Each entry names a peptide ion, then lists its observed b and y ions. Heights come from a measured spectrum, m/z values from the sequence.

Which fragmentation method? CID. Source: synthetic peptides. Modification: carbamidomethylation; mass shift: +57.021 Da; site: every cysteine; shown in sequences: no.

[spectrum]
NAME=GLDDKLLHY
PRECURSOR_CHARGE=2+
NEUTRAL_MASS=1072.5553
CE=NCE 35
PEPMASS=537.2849
{"mz": 171.113, "int": 5.6} b2
{"mz": 182.081, "int": 3.6} y1
{"mz": 265.134, "int": 0.1} b5++
{"mz": 273.158, "int": 1.5} y4++
{"mz": 286.140, "int": 5.7} b3
{"mz": 319.140, "int": 26.7} y2
{"mz": 321.676, "int": 0.1} b6++
{"mz": 337.205, "int": 2.4} y5++
{"mz": 378.219, "int": 0.5} b7++
{"mz": 394.719, "int": 14.6} y6++
{"mz": 401.167, "int": 6.9} b4
{"mz": 446.748, "int": 100.0} b8++
{"mz": 452.232, "int": 32.9} y7++
{"mz": 508.774, "int": 13.4} y8++
{"mz": 529.262, "int": 8.1} b5
{"mz": 545.308, "int": 6.5} y4
{"mz": 642.346, "int": 8.8} b6
{"mz": 673.403, "int": 14.0} y5
{"mz": 755.430, "int": 42.2} b7
{"mz": 788.430, "int": 14.0} y6
{"mz": 892.489, "int": 8.6} b8
{"mz": 903.457, "int": 27.1} y7
{"mz": 1016.541, "int": 0.1} y8

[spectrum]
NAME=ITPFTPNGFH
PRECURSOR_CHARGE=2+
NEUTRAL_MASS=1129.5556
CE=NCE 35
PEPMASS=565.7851
{"mz": 215.139, "int": 2.7} b2
{"mz": 286.135, "int": 0.1} y5++
{"mz": 303.145, "int": 0.1} y2
{"mz": 312.192, "int": 0.1} b3
{"mz": 336.659, "int": 0.1} y6++
{"mz": 360.167, "int": 0.1} y3
{"mz": 410.193, "int": 0.1} y7++
{"mz": 458.719, "int": 100.0} y8++
{"mz": 459.260, "int": 100.0} b4
{"mz": 474.210, "int": 0.2} y4
{"mz": 509.243, "int": 2.0} y9++
{"mz": 560.308, "int": 0.1} b5
{"mz": 571.262, "int": 1.6} y5
{"mz": 657.361, "int": 0.1} b6
{"mz": 672.310, "int": 2.3} y6
{"mz": 771.404, "int": 0.1} b7
{"mz": 819.378, "int": 0.7} y7
{"mz": 828.425, "int": 0.1} b8
{"mz": 916.431, "int": 13.5} y8
{"mz": 975.493, "int": 0.1} b9
{"mz": 1017.479, "int": 0.1} y9

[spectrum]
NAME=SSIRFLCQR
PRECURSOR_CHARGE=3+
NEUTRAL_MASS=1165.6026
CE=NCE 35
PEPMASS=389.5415
{"mz": 152.092, "int": 0.1} y2++
{"mz": 175.071, "int": 9.2} b2
{"mz": 175.119, "int": 9.2} y1
{"mz": 222.632, "int": 0.2} b4++
{"mz": 232.108, "int": 1.4} y3++
{"mz": 288.155, "int": 2.4} b3
{"mz": 288.650, "int": 2.4} y4++
{"mz": 296.166, "int": 0.6} b5++
{"mz": 303.178, "int": 2.9} y2
{"mz": 352.708, "int": 5.7} b6++
{"mz": 362.184, "int": 1.8} y5++
{"mz": 432.723, "int": 2.0} b7++
{"mz": 440.235, "int": 17.9} y6++
{"mz": 444.257, "int": 1.2} b4
{"mz": 463.208, "int": 11.9} y3
{"mz": 496.753, "int": 100.0} b8++
{"mz": 496.777, "int": 100.0} y7++
{"mz": 540.293, "int": 16.7} y8++
{"mz": 576.292, "int": 0.7} y4
{"mz": 591.325, "int": 1.2} b5
{"mz": 704.409, "int": 0.8} b6
{"mz": 723.361, "int": 0.3} y5

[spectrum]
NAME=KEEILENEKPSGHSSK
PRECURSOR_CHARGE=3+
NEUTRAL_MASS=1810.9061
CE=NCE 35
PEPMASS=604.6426
{"mz": 194.097, "int": 0.1} b3++
{"mz": 234.145, "int": 1.3} y2
{"mz": 258.132, "int": 2.6} y5++
{"mz": 258.145, "int": 2.6} b2
{"mz": 307.181, "int": 0.1} b5++
{"mz": 321.177, "int": 3.3} y3
{"mz": 350.175, "int": 6.4} y7++
{"mz": 387.187, "int": 1.8} b3
{"mz": 414.222, "int": 7.2} y8++
{"mz": 428.724, "int": 0.1} b7++
{"mz": 458.236, "int": 1.6} y4
{"mz": 478.743, "int": 0.4} y9++
{"mz": 493.245, "int": 0.8} b8++
{"mz": 500.271, "int": 5.2} b4
{"mz": 515.257, "int": 2.4} y5
{"mz": 535.765, "int": 14.3} y10++
{"mz": 557.293, "int": 2.7} b9++
{"mz": 600.286, "int": 0.5} y11++
{"mz": 605.819, "int": 0.1} b10++
{"mz": 613.356, "int": 5.3} b5
{"mz": 656.828, "int": 11.3} y12++
{"mz": 677.846, "int": 0.5} b12++
{"mz": 699.342, "int": 72.6} y7
{"mz": 713.370, "int": 13.5} y13++
{"mz": 742.398, "int": 8.6} b6
{"mz": 746.376, "int": 6.9} b13++
{"mz": 777.892, "int": 42.9} y14++
{"mz": 789.892, "int": 6.6} b14++
{"mz": 827.437, "int": 4.6} y8
{"mz": 833.408, "int": 34.4} b15++
{"mz": 842.413, "int": 100.0} y15++
{"mz": 856.441, "int": 3.8} b7
{"mz": 956.480, "int": 0.8} y9
{"mz": 985.484, "int": 16.9} b8
{"mz": 1070.522, "int": 1.5} y10
{"mz": 1113.579, "int": 2.1} b9
{"mz": 1199.565, "int": 1.0} y11
{"mz": 1297.663, "int": 0.2} b11
{"mz": 1312.649, "int": 0.2} y12
{"mz": 1354.685, "int": 0.2} b12
{"mz": 1425.733, "int": 0.1} y13

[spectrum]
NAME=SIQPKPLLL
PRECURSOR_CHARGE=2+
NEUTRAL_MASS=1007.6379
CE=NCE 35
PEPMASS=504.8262
{"mz": 201.123, "int": 20.4} b2
{"mz": 245.186, "int": 5.7} y2
{"mz": 277.668, "int": 0.1} b5++
{"mz": 292.213, "int": 0.1} y5++
{"mz": 326.195, "int": 0.1} b6++
{"mz": 329.182, "int": 38.2} b3
{"mz": 340.739, "int": 0.1} y6++
{"mz": 358.270, "int": 0.2} y3
{"mz": 382.737, "int": 0.7} b7++
{"mz": 404.768, "int": 72.9} y7++
{"mz": 426.235, "int": 1.2} b4
{"mz": 439.279, "int": 13.3} b8++
{"mz": 455.323, "int": 4.8} y4
{"mz": 461.310, "int": 0.9} y8++
{"mz": 554.330, "int": 1.8} b5
{"mz": 583.418, "int": 1.3} y5
{"mz": 651.382, "int": 0.2} b6
{"mz": 680.471, "int": 100.0} y6
{"mz": 764.466, "int": 9.4} b7
{"mz": 808.529, "int": 21.4} y7
{"mz": 877.551, "int": 33.2} b8
{"mz": 921.613, "int": 0.1} y8

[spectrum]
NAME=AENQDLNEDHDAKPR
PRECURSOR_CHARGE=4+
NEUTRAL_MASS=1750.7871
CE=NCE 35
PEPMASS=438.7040
{"mz": 175.119, "int": 0.5} y1
{"mz": 196.115, "int": 0.1} y5+++
{"mz": 200.637, "int": 0.7} y3++
{"mz": 201.087, "int": 9.0} b2
{"mz": 236.156, "int": 14.1} y4++
{"mz": 241.801, "int": 0.9} y6+++
{"mz": 272.172, "int": 5.4} y2
{"mz": 280.144, "int": 0.3} y7+++
{"mz": 293.669, "int": 0.2} y5++
{"mz": 315.130, "int": 0.8} b3
{"mz": 323.158, "int": 0.5} y8+++
{"mz": 361.172, "int": 3.9} y9+++
{"mz": 362.198, "int": 2.2} y6++
{"mz": 398.867, "int": 10.8} y10+++
{"mz": 400.267, "int": 2.0} y3
{"mz": 419.712, "int": 4.6} y7++
{"mz": 443.188, "int": 0.5} b4
{"mz": 471.304, "int": 1.2} y4
{"mz": 479.895, "int": 3.6} y12+++
{"mz": 484.233, "int": 8.6} y8++
{"mz": 494.215, "int": 0.4} b13+++
{"mz": 517.910, "int": 100.0} y13+++
{"mz": 541.255, "int": 33.5} y9++
{"mz": 558.215, "int": 13.7} b5
{"mz": 560.924, "int": 7.8} y14+++
{"mz": 583.739, "int": 0.4} b10++
{"mz": 586.331, "int": 0.7} y5
{"mz": 597.797, "int": 3.7} y10++
{"mz": 641.253, "int": 12.8} b11++
{"mz": 655.310, "int": 10.9} y11++
{"mz": 671.299, "int": 1.1} b6
{"mz": 676.771, "int": 0.2} b12++
{"mz": 719.339, "int": 0.2} y12++
{"mz": 723.390, "int": 0.2} y6
{"mz": 785.342, "int": 0.2} b7
{"mz": 914.385, "int": 0.1} b8
{"mz": 967.459, "int": 0.2} y8
{"mz": 1029.412, "int": 0.1} b9
{"mz": 1081.502, "int": 0.4} y9